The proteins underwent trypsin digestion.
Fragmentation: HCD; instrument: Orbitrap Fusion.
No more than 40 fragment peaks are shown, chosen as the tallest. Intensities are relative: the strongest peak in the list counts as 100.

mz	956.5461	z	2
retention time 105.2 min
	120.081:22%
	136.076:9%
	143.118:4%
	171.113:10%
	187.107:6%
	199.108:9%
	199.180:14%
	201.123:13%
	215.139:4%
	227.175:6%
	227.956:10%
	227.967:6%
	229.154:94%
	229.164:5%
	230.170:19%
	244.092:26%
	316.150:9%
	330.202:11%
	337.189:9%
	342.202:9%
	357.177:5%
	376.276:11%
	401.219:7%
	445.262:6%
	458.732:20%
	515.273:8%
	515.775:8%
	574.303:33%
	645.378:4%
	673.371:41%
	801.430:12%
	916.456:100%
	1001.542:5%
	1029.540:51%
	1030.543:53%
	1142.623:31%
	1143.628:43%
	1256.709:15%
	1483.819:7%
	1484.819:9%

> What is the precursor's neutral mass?
Multiplying (m/z − 1.00728) by 2 gives a neutral mass of 1911.078 Da.

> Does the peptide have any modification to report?
Yes, the peptide is modified: a TMT 6/10/11-plex tag on the N-terminus.

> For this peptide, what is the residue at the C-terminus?
Leucine or isoleucine, i.e. L/I.

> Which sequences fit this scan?
(+229.16)-SQEVQDLLLLDVTPL
Reliability: 99%
Alternatives: -

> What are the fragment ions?
171.113	int(TP-CO)
199.108	int(TP)
199.180	int(LL-CO)
201.123	int(VT)
227.175	int(LL)
229.154	y2
230.170	cleaved tag
244.092	int(QD)
316.150	int(DVT)
330.202	y3
342.202	int(DLL)
357.177	int(QEV)
445.262	b2
574.303	b3
645.378	a4
673.371	b4
801.430	b5
916.456	b6
1001.542	a7
1029.540	b7
1030.543	b7 isotope
1142.623	b8
1143.628	b8 isotope
1483.819	b11
1484.819	b11 isotope